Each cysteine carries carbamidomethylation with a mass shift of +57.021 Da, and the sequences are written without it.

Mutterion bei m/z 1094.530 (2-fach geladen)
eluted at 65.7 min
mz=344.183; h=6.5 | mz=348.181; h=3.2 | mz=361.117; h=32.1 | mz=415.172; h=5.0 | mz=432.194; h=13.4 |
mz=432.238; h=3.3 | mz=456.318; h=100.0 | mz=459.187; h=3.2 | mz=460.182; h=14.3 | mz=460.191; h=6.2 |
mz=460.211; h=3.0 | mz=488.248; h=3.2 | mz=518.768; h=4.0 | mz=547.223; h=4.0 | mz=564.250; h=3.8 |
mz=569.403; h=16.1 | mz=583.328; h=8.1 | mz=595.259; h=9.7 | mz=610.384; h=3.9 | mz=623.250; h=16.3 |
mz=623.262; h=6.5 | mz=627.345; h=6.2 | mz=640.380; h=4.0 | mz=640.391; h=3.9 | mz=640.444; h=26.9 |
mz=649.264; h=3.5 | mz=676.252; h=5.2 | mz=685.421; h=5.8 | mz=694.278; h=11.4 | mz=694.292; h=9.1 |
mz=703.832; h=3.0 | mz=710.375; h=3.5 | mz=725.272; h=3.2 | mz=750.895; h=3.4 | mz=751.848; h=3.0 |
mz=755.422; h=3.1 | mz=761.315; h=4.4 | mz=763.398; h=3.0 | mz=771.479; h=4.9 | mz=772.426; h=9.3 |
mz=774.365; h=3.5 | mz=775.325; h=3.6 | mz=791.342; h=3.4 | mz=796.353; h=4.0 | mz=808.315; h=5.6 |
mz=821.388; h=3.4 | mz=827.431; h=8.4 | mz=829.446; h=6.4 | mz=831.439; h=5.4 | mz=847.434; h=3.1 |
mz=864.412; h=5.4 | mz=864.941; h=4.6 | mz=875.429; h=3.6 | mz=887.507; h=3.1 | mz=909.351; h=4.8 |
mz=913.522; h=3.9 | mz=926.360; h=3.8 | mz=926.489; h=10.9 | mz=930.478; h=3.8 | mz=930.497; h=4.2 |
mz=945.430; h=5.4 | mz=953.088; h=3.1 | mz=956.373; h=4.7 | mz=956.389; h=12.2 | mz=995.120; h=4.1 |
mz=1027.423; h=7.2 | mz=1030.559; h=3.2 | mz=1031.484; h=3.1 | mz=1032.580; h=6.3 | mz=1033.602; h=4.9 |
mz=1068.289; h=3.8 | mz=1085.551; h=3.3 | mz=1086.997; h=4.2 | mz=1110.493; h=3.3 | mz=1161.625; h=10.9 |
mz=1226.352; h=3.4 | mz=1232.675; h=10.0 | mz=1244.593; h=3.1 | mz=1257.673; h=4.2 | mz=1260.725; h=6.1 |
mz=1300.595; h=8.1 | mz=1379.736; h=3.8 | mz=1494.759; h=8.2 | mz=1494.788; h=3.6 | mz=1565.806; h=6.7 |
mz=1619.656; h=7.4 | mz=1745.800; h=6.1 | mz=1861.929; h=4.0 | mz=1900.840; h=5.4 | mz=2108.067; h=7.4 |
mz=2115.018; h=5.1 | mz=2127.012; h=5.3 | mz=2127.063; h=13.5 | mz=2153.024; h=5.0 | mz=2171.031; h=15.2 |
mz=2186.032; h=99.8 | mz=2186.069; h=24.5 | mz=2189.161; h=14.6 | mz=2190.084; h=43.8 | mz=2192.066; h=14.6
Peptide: MNDVYADFAENFMAIPVIK 0.99
PTMs: none
Explained intensity: 36%
Protein match: Proline--tRNA ligase (proS, A0A3M7TMM7)
Protein's organism: Chryseobacterium nematophagum
Observed mass: 2187.045 Da
Peak identities: 361.117: b3; 432.194: a4; 456.318: y4; 460.182: b4; 569.403: y5; 595.259: a5; 623.250: b5; 640.444: y6; 694.292: b6; 771.479: y7; 864.941: y15²⁺; 956.389: b8; 1027.423: b9; 1032.580: y9; 1161.625: y10; 1232.675: y11; 1379.736: y12; 1494.759: y13; 1565.806: y14; 1619.656: b14

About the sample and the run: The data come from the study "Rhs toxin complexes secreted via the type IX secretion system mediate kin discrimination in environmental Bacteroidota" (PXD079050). Sample organism: Chryseobacterium nematophagum. The sample: material: culture supernatant (secreted proteins); time: overnight culture; extract: TCA precipitation. The proteins were cleaved with trypsin. MS instrument: timsTOF HT.